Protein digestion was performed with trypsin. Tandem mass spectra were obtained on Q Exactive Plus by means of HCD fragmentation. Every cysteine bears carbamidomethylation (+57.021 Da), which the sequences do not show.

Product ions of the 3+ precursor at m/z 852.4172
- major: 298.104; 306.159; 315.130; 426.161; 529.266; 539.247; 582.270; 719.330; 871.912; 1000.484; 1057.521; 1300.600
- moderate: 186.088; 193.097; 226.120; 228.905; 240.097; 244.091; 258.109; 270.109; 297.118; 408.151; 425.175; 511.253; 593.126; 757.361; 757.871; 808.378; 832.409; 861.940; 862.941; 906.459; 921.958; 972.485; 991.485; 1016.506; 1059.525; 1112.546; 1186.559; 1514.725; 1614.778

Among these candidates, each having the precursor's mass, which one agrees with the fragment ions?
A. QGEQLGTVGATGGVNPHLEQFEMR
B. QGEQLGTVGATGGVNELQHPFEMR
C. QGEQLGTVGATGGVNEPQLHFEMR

C = QGEQLGTVGATGGVNEPQLHFEMR. The number of matched b and y ions is 10 for A, 12 for B and 14 for C.

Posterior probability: 0.99
Fragment ions:
mz,ion
186.09,b2
226.12,internal PQ
240.10,internal EQ-H2O
244.09,internal NE
258.11,internal EQ
297.12,b3-H2O
298.10,b3-NH3
306.16,y2
315.13,b3
425.18,b4-H2O
426.16,b4-NH3
529.27,y8(2+)
539.25,b5-NH3
582.27,y4
719.33,y5
757.36,y13(2+)
832.41,y6
871.91,y16(2+)
991.49,y19-H2O(2+)
1000.48,y19(2+)
1057.52,y8
1112.55,y21-NH3(2+)
1186.56,y9
1300.60,y10
1614.78,y14